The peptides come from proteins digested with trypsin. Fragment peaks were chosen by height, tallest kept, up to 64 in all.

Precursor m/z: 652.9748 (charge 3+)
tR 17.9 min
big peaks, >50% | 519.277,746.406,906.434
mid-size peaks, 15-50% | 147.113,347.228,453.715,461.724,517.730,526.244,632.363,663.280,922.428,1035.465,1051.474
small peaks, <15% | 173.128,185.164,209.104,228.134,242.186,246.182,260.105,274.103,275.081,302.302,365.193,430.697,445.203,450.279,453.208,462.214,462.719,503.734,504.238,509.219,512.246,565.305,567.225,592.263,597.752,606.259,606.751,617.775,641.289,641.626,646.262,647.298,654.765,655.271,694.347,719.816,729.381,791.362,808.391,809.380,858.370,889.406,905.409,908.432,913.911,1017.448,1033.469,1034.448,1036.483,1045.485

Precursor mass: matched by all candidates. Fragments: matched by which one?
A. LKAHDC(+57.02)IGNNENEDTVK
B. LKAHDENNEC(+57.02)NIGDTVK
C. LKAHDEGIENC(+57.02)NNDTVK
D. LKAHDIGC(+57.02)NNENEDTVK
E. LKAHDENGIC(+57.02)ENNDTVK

B fits best. The matched b and y ions number 8 for A, 22 for B, 9 for C, 8 for D and 10 for E.

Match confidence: secure
Peak identities:
mz,ion
147.113,y1
209.104,int(AH)
228.134,int(NI)
242.186,b2
246.182,y2
274.103,int(GDT)
275.081,int(C(+57.02)N)
347.228,y3
365.193,y7-NH3++
445.203,y8-NH3++
450.279,b4
453.208,b8-NH3++
453.715,y8++
461.724,b8++
517.730,b9-NH3++
519.277,y5
526.244,b9++
565.305,b5
597.752,b10-NH3++
606.259,b10++
632.363,y6
647.298,precursor-NH3+++
654.765,b11-NH3++
663.280,b11++
694.347,b6
719.816,b12++
729.381,y7-NH3
746.406,y7
791.362,b7-NH3
808.391,b7
858.370,y15++
889.406,y8-NH3
905.409,b8-NH3
906.434,y8
913.911,y16-NH3++
922.428,b8
1017.448,y9-H2O
1033.469,b9-H2O
1034.448,b9-NH3
1035.465,y9
1051.474,b9